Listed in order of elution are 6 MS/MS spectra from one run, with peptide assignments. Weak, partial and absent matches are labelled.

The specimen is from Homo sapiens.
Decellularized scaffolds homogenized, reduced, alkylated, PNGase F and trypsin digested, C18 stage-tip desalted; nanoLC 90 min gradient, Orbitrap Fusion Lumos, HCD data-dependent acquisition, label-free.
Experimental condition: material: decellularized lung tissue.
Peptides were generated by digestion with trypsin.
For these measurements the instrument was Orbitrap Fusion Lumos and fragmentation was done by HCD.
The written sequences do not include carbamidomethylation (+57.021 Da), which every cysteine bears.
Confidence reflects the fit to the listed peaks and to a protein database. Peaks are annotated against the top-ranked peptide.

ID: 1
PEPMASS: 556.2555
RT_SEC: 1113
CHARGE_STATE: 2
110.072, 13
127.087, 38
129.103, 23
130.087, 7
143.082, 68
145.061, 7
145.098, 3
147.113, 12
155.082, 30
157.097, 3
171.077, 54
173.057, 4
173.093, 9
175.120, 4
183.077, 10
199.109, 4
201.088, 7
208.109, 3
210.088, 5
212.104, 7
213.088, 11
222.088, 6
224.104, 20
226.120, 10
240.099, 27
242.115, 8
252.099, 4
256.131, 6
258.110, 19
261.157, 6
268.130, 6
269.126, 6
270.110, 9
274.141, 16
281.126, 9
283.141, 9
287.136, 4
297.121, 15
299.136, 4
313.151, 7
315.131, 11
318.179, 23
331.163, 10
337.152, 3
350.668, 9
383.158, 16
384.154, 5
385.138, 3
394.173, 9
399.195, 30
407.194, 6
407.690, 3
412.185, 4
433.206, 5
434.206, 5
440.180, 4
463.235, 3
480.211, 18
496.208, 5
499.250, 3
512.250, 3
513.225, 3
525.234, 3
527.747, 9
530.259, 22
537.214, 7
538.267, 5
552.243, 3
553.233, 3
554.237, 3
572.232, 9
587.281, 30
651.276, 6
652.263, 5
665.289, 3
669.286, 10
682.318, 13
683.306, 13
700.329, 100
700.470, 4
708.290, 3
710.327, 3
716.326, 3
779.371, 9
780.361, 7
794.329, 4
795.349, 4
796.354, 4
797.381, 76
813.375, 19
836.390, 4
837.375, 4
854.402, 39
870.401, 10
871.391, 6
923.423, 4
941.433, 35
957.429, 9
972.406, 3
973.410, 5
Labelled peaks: 127.087 internal GP-CO, 129.103 y(1)-H2O, 130.087 y(1)-NH3, 143.082 a(2), 145.061 internal SG, 147.113 y(1), 155.082 internal GP, 171.077 b(2), 173.057 internal DG, 173.093 internal P(+15.99)S-CO, 183.077 internal P(+15.99)S-H2O, 201.088 internal P(+15.99)S, 213.088 internal PD, 224.104 internal SGP-H2O, 240.099 b(3)-H2O, 242.115 internal SGP, 258.110 b(3), 261.157 y(2), 268.130 internal GPP(+15.99), 270.110 internal GPD, 287.136 a(4), 297.121 b(4)-H2O, 315.131 b(4), 318.179 y(3), 350.668 y(7)²⁺, 383.158 internal P(+15.99)GPD, 384.154 internal PDGN, 394.173 b(5)-H2O, 399.195 y(8)²⁺, 412.185 b(5), 433.206 y(4), 440.180 internal P(+15.99)GPDG, 480.211 internal PP(+15.99)GPD, 512.250 y(5)-H2O, 525.234 b(6), 527.747 y(11)²⁺, 530.259 y(5), 587.281 y(6), 682.318 y(7)-H2O, 683.306 y(7)-NH3, 700.329 y(7), 779.371 y(8)-H2O, 780.361 y(8)-NH3, 794.329 b(9), 797.381 y(8), 836.390 y(9)-H2O, 837.375 y(9)-NH3, 854.402 y(9), 923.423 y(10)-H2O, 941.433 y(10)
Likeliest peptide: GP(+15.99)SGPP(+15.99)GPDGNK [likely]

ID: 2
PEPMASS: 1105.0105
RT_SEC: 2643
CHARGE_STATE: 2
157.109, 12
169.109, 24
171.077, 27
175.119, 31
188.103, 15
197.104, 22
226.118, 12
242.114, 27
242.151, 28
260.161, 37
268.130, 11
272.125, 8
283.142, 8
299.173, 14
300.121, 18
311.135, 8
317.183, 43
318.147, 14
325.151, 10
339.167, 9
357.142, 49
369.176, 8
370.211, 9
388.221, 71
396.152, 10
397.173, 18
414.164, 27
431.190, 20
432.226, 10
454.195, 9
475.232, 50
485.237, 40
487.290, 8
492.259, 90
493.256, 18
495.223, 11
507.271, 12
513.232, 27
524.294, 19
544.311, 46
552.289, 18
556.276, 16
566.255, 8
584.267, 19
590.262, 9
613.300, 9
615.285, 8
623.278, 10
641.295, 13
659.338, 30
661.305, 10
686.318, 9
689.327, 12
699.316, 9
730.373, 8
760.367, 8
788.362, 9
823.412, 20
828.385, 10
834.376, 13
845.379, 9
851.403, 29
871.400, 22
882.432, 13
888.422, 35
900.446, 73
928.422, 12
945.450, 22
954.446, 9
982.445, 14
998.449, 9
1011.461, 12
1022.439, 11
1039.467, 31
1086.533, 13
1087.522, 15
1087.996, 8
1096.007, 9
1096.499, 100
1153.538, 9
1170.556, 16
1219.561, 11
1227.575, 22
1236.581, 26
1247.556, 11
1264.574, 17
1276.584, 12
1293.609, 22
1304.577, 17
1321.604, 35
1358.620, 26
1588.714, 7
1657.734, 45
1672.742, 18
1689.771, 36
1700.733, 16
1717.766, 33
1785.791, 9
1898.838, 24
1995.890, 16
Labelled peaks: 157.109 y(1)-H2O, 171.077 internal P(+15.99)G, 175.119 y(1), 197.104 b(2)-NH3, 226.118 internal PQ, 242.114 internal P(+15.99)GA, 268.130 internal GPP(+15.99), 283.142 internal GPQ, 300.121 internal P(+15.99)GE, 318.147 internal P(+15.99)GF, 325.151 internal GPP(+15.99)G, 339.167 internal PP(+15.99)GA, 357.142 internal GEP(+15.99)G, 397.173 internal PP(+15.99)GE, 475.232 y(4)-NH3, 492.259 y(4), 524.294 a(6), 552.289 b(6), 661.305 b(14)²⁺, 823.412 a(9), 834.376 b(9)-NH3, 851.403 b(9), 871.400 y(8)-NH3, 888.422 y(8), 928.422 y(9)-NH3, 945.450 y(9), 954.446 a(10), 982.445 b(10), 998.449 y(20)²⁺, 1022.439 b(11)-NH3, 1039.467 b(11), 1096.007 precursor-H2O²⁺, 1096.499 precursor-NH3²⁺, 1153.538 y(11)-NH3, 1170.556 y(11), 1227.575 y(12), 1236.581 a(13), 1247.556 b(13)-NH3, 1264.574 b(13), 1293.609 a(14), 1304.577 b(14)-NH3, 1321.604 b(14), 1358.620 y(13), 1588.714 b(17), 1657.734 y(16), 1689.771 a(18), 1700.733 b(18)-NH3, 1717.766 b(18), 1785.791 y(18), 1898.838 y(19), 1995.890 y(20)
Likeliest peptide: RGPP(+15.99)GAP(+15.99)GEMGPQGPP(+15.99)GEP(+15.99)GFR [likely]

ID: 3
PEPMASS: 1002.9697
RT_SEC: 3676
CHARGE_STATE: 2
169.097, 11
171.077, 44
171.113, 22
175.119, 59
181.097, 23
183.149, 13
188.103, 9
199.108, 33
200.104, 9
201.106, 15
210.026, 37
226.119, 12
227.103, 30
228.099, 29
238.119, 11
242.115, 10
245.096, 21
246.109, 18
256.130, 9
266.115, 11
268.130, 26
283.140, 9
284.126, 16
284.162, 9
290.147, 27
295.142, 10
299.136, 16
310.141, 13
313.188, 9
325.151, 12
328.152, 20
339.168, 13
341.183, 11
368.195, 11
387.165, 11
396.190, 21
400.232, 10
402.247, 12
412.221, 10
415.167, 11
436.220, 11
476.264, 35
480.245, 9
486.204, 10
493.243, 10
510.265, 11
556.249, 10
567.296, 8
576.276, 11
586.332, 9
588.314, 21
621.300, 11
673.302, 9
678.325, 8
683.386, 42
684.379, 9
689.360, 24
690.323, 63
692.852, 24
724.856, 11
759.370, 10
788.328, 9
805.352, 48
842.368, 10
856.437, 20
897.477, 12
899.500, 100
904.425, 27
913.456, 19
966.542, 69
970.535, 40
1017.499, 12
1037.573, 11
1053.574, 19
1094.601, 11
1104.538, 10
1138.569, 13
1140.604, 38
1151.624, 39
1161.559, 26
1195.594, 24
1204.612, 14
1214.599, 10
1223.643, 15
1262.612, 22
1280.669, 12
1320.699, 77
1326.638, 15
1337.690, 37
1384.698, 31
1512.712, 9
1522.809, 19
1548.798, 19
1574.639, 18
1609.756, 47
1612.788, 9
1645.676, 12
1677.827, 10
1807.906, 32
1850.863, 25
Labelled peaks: 175.119 y(1), 268.130 b(3), 325.151 b(4), 368.195 a(5), 396.190 b(5), 476.264 y(4), 493.243 b(6), 856.437 y(8), 913.456 y(9), 1138.569 y(11), 1195.594 y(12), 1326.638 y(13), 1512.712 y(15), 1609.756 y(16), 1850.863 y(19)
Likeliest peptide: GPP(+15.99)GAPGEMGPQGPPGEPGFR [toss-up] or GP(+15.99)PGAPGEMGPQGPPGEPGFR [long shot]
The fragments leave the site open.

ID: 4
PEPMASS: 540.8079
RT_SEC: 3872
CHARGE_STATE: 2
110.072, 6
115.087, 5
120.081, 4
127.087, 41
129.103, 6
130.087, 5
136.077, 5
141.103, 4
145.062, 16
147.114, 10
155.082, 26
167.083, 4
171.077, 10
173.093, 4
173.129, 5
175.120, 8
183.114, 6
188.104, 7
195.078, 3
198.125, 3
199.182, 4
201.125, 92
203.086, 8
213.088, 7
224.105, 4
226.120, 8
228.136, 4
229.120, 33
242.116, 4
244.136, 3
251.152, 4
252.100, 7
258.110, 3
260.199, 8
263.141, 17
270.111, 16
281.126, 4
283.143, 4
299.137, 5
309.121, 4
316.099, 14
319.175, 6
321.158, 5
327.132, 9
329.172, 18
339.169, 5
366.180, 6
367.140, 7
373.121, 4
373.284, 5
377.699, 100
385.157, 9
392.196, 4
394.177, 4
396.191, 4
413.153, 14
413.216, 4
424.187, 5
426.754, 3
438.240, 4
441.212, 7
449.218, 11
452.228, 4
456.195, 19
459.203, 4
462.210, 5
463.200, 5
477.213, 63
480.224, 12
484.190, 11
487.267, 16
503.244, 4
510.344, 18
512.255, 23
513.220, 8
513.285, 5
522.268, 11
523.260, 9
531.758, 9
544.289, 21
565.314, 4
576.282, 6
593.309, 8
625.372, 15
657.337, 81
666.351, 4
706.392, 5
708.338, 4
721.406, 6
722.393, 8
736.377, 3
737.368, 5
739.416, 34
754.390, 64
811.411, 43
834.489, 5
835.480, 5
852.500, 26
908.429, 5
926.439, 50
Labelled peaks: 110.072 imm(H), 129.103 y(1)-H2O, 130.087 y(1)-NH3, 147.114 y(1), 201.125 a(2), 229.120 b(2), 260.199 y(2), 366.180 internal N(+0.98)HI, 367.140 internal NN(+0.98)H, 373.284 y(3), 426.754 y(7)²⁺, 438.240 b(4)-H2O, 480.224 internal LNN(+0.98)H, 510.344 y(4), 625.372 y(5), 708.338 b(6), 722.393 y(6)-NH3, 739.416 y(6), 835.480 y(7)-NH3, 852.500 y(7)
Likeliest peptide: DLLNN(+0.98)HILK [near certain]
Explained intensity: 24%
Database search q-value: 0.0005

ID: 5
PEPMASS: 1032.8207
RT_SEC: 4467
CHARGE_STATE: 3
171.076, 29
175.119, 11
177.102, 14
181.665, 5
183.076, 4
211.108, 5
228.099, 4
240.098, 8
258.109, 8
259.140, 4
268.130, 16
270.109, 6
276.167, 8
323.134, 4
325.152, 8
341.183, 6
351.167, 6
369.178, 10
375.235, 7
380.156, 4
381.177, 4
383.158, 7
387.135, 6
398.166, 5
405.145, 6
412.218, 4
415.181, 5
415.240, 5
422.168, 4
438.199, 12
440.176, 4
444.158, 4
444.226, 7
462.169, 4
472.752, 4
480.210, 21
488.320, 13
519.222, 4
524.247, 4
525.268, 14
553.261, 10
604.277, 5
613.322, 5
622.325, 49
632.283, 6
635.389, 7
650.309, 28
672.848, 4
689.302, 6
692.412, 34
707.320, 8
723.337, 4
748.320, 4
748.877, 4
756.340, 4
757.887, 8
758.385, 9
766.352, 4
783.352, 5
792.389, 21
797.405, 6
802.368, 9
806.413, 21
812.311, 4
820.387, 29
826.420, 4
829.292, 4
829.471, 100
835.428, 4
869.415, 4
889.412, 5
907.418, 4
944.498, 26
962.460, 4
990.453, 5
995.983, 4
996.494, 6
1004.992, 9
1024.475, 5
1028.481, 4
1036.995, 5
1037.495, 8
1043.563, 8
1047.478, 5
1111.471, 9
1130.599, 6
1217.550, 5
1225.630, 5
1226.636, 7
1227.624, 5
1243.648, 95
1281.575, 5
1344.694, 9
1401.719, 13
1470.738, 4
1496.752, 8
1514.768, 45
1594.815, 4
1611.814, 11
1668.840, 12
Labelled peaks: 171.076 internal P(+15.99)G, 175.119 y(1), 177.102 a(2), 211.108 internal PP(+15.99), 240.098 internal P(+15.99)GS-H2O, 258.109 internal P(+15.99)GS, 259.140 y(2)-NH3, 268.130 internal P(+15.99)GP, 270.109 internal GPD, 276.167 y(2), 325.152 internal GPP(+15.99)G, 341.183 internal GLP(+15.99)G, 369.178 internal PP(+15.99)GT, 375.235 y(3), 381.177 internal P(+15.99)GPP(+15.99), 383.158 internal P(+15.99)GPD, 405.145 internal P(+15.99)GSM(+15.99), 415.181 internal P(+15.99)SVD, 415.240 y(7)²⁺, 438.199 internal P(+15.99)GPP(+15.99)G, 440.176 internal P(+15.99)GPDG, 462.169 internal P(+15.99)GSM(+15.99)G, 472.752 y(8)²⁺, 480.210 internal PP(+15.99)GPD, 488.320 y(4), 553.261 internal P(+15.99)GPDGL, 613.322 y(11)-H2O²⁺, 622.325 y(11)²⁺, 635.389 y(5), 672.848 y(12)²⁺, 692.412 y(6), 748.877 y(14)-H2O²⁺, 757.887 y(14)²⁺, 758.385 y(14)²⁺ 13C, 797.405 y(15)-H2O²⁺, 806.413 y(15)²⁺, 829.471 y(7), 944.498 y(8), 1004.992 y(20)-CH4SO²⁺, 1024.475 b(11), 1028.481 y(20)-NH3²⁺, 1036.995 y(20)²⁺, 1037.495 y(20)²⁺ 13C, 1043.563 y(9), 1130.599 y(10), 1225.630 y(11)-H2O, 1226.636 y(11)-H2O 13C, 1243.648 y(11), 1281.575 b(14), 1344.694 y(12), 1401.719 y(13), 1496.752 y(14)-H2O, 1514.768 y(14), 1611.814 y(15), 1668.840 y(16)
Likeliest peptide: GFP(+15.99)GPP(+15.99)GPDGLP(+15.99)GSM(+15.99)GPP(+15.99)GTP(+15.99)SVDHGFLVTR [toss-up]

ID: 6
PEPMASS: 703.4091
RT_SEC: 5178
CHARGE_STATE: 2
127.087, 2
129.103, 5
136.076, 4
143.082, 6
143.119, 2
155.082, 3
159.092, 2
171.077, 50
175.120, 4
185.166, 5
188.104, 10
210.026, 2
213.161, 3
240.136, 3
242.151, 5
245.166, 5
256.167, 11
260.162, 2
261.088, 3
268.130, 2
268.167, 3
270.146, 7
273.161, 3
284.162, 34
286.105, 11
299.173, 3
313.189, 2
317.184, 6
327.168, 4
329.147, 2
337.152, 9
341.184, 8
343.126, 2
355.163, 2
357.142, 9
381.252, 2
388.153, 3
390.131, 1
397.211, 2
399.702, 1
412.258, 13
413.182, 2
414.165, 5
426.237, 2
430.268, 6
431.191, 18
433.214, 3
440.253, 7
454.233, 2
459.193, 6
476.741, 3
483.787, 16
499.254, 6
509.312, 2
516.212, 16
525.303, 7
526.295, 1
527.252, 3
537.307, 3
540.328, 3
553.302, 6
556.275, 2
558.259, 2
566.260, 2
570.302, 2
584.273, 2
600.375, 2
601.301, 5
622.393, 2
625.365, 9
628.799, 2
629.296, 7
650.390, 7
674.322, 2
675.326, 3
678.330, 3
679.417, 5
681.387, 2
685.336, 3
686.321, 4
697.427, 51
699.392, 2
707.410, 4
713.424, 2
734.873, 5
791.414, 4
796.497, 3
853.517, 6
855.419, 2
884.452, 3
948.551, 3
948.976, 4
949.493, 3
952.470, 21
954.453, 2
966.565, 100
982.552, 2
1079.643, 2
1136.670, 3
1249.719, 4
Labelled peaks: 129.103 a(2), 242.151 a(3), 260.162 y(2), 268.167 internal PGL, 270.146 b(3), 284.162 internal P(+15.99)GL, 299.173 y(3)-H2O, 317.184 y(3), 327.168 b(4), 341.184 internal GLP(+15.99)G, 381.252 internal PGLL, 397.211 internal P(+15.99)GLP(+15.99), 412.258 y(4)-H2O, 430.268 y(4), 440.253 b(5), 454.233 internal P(+15.99)GLP(+15.99)G, 483.787 y(10)²⁺, 525.303 a(6), 537.307 internal P(+15.99)GVPGL, 540.328 y(11)²⁺, 553.302 b(6), 600.375 y(6), 625.365 y(13)²⁺, 697.427 y(7), 796.497 y(8), 853.517 y(9), 966.565 y(10), 1079.643 y(11), 1136.670 y(12), 1249.719 y(13)
Likeliest peptide: GVP(+15.99)GLP(+15.99)GVPGLLGP(+15.99)K [likely]